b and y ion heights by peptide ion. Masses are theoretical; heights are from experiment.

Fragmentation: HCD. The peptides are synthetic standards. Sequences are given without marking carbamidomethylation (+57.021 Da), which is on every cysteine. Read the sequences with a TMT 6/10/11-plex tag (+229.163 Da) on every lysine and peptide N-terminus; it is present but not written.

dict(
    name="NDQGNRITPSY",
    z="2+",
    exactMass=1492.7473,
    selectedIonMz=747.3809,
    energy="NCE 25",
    peaks=[
    (1150.549, 3.0, "y(10)"),
    (1128.596, 6.0, "b(8)"),
    (1035.522, 23.0, "y(9)"),
    (1027.548, 1.0, "b(7)"),
    (914.464, 1.0, "b(6)"),
    (907.463, 3.0, "y(8)"),
    (758.363, 3.0, "b(5)"),
    (736.399, 2.0, "y(6)"),
    (656.844, 21.0, "b(10)(2+)"),
    (644.320, 2.0, "b(4)"),
    (613.328, 2.0, "b(9)(2+)"),
    (587.299, 7.0, "b(3)"),
    (564.802, 45.0, "b(8)(2+)"),
    (514.278, 9.0, "b(7)(2+)"),
    (467.214, 12.0, "y(4)"),
    (459.240, 100.0, "b(2)"),
    (457.736, 21.0, "b(6)(2+)"),
    (366.166, 59.0, "y(3)"),
    (344.213, 13.0, "b(1)"),
    (269.113, 5.0, "y(2)")
]
)

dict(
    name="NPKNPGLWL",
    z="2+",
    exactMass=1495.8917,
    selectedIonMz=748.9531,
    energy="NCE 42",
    peaks=[
    (1179.725, 2.0, "b(7)"),
    (1153.693, 6.0, "y(8)"),
    (1066.641, 5.0, "b(6)"),
    (912.567, 15.0, "b(4)"),
    (798.524, 6.0, "b(3)"),
    (683.406, 6.0, "b(8)(2+)"),
    (590.366, 21.0, "b(7)(2+)"),
    (585.340, 6.0, "y(5)"),
    (533.824, 100.0, "b(6)(2+)"),
    (505.313, 10.0, "b(5)(2+)"),
    (456.787, 67.0, "b(4)(2+)"),
    (441.266, 6.0, "b(2)"),
    (344.213, 75.0, "b(1)"),
    (318.181, 8.0, "y(2)")
]
)

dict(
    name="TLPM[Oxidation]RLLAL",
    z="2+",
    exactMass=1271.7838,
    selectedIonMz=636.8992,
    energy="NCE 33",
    peaks=[
    (942.581, 12.0, "y(8)"),
    (829.496, 28.0, "y(7)"),
    (688.390, 6.0, "b(4)"),
    (585.408, 9.0, "y(5)"),
    (571.352, 59.0, "b(8)(2+)"),
    (541.355, 4.0, "b(3)"),
    (535.833, 45.0, "b(7)(2+)"),
    (479.291, 13.0, "b(6)(2+)"),
    (444.302, 100.0, "b(2)"),
    (429.307, 2.0, "y(4)"),
    (422.749, 38.0, "b(5)(2+)"),
    (415.252, 5.0, "y(7)(2+)"),
    (331.218, 66.0, "b(1)"),
    (316.223, 4.0, "y(3)"),
    (203.139, 26.0, "y(2)"),
    (132.102, 8.0, "y(1)")
]
)

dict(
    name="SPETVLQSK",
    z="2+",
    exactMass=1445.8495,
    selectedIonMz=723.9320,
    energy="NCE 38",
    peaks=[
    (1130.662, 32.0, "y(8)"),
    (1071.588, 3.0, "b(8)"),
    (1033.609, 4.0, "y(7)"),
    (984.556, 14.0, "b(7)"),
    (904.567, 16.0, "y(6)"),
    (856.498, 22.0, "b(6)"),
    (803.519, 16.0, "y(5)"),
    (743.414, 33.0, "b(5)"),
    (704.450, 49.0, "y(4)"),
    (644.345, 37.0, "b(4)"),
    (591.366, 45.0, "y(3)"),
    (565.835, 3.0, "y(8)(2+)"),
    (543.298, 25.0, "b(3)"),
    (463.308, 57.0, "y(2)"),
    (376.276, 31.0, "y(1)"),
    (352.729, 1.0, "y(4)(2+)"),
    (317.202, 100.0, "b(1)")
]
)

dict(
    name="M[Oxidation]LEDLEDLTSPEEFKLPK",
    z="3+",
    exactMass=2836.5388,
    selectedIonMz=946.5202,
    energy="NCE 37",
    peaks=[
    (1633.957, 5.0, "y(10)"),
    (1532.909, 7.0, "y(9)"),
    (1445.877, 19.0, "y(8)"),
    (1348.824, 3.0, "y(7)"),
    (1305.645, 3.0, "b(9)"),
    (1231.177, 5.0, "y(17)(2+)"),
    (1219.781, 5.0, "y(6)"),
    (1204.597, 5.0, "b(8)"),
    (1183.116, 3.0, "b(16)(2+)"),
    (1174.635, 4.0, "y(16)(2+)"),
    (1126.574, 4.0, "b(15)(2+)"),
    (1110.114, 5.0, "y(15)(2+)"),
    (1091.513, 17.0, "b(7)"),
    (1090.739, 8.0, "y(5)"),
    (1052.601, 14.0, "y(14)(2+)"),
    (996.059, 6.0, "y(13)(2+)"),
    (976.486, 6.0, "b(6)"),
    (943.670, 9.0, "y(4)"),
    (931.537, 8.0, "y(12)(2+)"),
    (874.024, 24.0, "y(11)(2+)"),
    (847.443, 6.0, "b(5)"),
    (817.482, 14.0, "y(10)(2+)"),
    (766.958, 27.0, "y(9)(2+)"),
    (734.359, 14.0, "b(4)"),
    (723.442, 49.0, "y(8)(2+)"),
    (619.332, 7.0, "b(3)"),
    (610.394, 17.0, "y(6)(2+)"),
    (586.413, 24.0, "y(3)"),
    (545.873, 20.0, "y(5)(2+)"),
    (490.290, 4.0, "b(2)"),
    (473.328, 100.0, "y(2)"),
    (472.339, 10.0, "y(4)(2+)"),
    (377.206, 10.0, "b(1)"),
    (376.276, 18.0, "y(1)")
]
)

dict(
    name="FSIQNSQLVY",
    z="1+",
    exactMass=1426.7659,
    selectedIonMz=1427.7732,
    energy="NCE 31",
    peaks=[
    (1246.699, 24.0, "b(9)"),
    (1147.631, 50.0, "b(8)"),
    (1034.547, 100.0, "b(7)"),
    (906.488, 33.0, "b(6)"),
    (819.456, 55.0, "b(5)"),
    (705.413, 71.0, "b(4)"),
    (577.355, 69.0, "b(3)"),
    (464.271, 75.0, "b(2)"),
    (377.239, 39.0, "b(1)")
]
)

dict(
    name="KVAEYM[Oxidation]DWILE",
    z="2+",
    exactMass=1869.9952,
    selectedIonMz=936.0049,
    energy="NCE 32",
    peaks=[
    (1497.781, 2.0, "b(8)"),
    (1311.702, 4.0, "b(7)"),
    (1196.675, 1.0, "b(6)"),
    (1049.640, 2.0, "b(5)"),
    (886.576, 4.0, "b(4)"),
    (862.478, 6.0, "b(10)(2+)"),
    (805.936, 29.0, "b(9)(2+)"),
    (757.534, 2.0, "b(3)"),
    (749.394, 58.0, "b(8)(2+)"),
    (686.497, 2.0, "b(2)"),
    (656.355, 100.0, "b(7)(2+)"),
    (598.841, 5.0, "b(6)(2+)"),
    (587.428, 4.0, "b(1)"),
    (525.323, 5.0, "b(5)(2+)"),
    (261.145, 7.0, "y(2)"),
    (148.060, 2.0, "y(1)")
]
)

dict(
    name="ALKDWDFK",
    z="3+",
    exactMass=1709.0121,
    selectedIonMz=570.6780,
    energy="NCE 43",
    peaks=[
    (1187.682, 3.0, "b(6)"),
    (939.477, 11.0, "y(5)"),
    (886.576, 6.0, "b(4)"),
    (824.450, 29.0, "y(4)"),
    (771.549, 1.0, "b(3)"),
    (705.413, 5.0, "y(7)(2+)"),
    (667.879, 2.0, "b(7)(2+)"),
    (648.871, 5.0, "y(6)(2+)"),
    (638.371, 19.0, "y(3)"),
    (594.345, 46.0, "b(6)(2+)"),
    (536.831, 4.0, "b(5)(2+)"),
    (523.344, 100.0, "y(2)"),
    (443.792, 92.0, "b(4)(2+)"),
    (414.291, 31.0, "b(2)"),
    (376.276, 48.0, "y(1)"),
    (301.207, 80.0, "b(1)")
]
)

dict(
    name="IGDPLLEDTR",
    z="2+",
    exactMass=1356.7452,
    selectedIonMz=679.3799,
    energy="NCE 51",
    peaks=[
    (843.457, 9.0, "y(7)"),
    (725.440, 6.0, "b(5)"),
    (612.355, 10.0, "b(4)"),
    (515.303, 60.0, "b(3)"),
    (400.276, 12.0, "b(2)"),
    (391.194, 4.0, "y(3)"),
    (343.254, 20.0, "b(1)"),
    (276.167, 100.0, "y(2)"),
    (175.119, 49.0, "y(1)")
]
)